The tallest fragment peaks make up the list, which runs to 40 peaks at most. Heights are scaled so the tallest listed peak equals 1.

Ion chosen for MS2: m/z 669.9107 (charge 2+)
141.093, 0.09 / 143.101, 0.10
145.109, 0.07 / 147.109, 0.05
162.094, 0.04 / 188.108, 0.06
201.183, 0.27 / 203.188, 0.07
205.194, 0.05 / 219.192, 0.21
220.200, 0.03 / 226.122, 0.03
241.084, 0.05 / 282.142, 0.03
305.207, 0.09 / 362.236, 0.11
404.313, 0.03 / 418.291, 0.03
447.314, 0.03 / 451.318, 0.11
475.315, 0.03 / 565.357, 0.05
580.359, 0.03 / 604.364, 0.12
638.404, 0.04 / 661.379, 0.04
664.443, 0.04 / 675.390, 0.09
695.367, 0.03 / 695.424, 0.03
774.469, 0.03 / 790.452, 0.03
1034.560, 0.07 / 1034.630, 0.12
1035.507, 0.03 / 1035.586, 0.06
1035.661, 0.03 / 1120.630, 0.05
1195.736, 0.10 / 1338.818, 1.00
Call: [iTRAQ8plex]-GIEAVGGK[iTRAQ8plex], 0.99
Mods: an iTRAQ 8-plex tag on the N-terminus and an iTRAQ 8-plex tag on K8 | Calculated mass: 1337.8128 Da | Precursor error: -4.5 ppm | Explained intensity: 43% | Bonds covered: 6 of 7 | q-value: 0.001 | Protein: Cytochrome b-c1 complex subunit 2, mitochondrial (UQCRC2, P22695) | Organism: Homo sapiens | Order not shown by the fragments: none
Fragment annotation: [(1338.818, "prec"), (604.364, "b3"), (362.236, "b1"), (451.318, "y1"), (675.390, "b4"), (565.357, "y3"), (774.469, "b5"), (475.315, "b2")]

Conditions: The analysed material came from Homo sapiens. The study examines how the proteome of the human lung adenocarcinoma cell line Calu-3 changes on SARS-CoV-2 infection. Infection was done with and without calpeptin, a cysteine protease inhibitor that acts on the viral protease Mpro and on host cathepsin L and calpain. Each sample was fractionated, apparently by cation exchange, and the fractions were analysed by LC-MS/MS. The sample: strain: Calu-3; material: cells. Digestion enzyme: trypsin. The instrument used was TripleTOF 5600.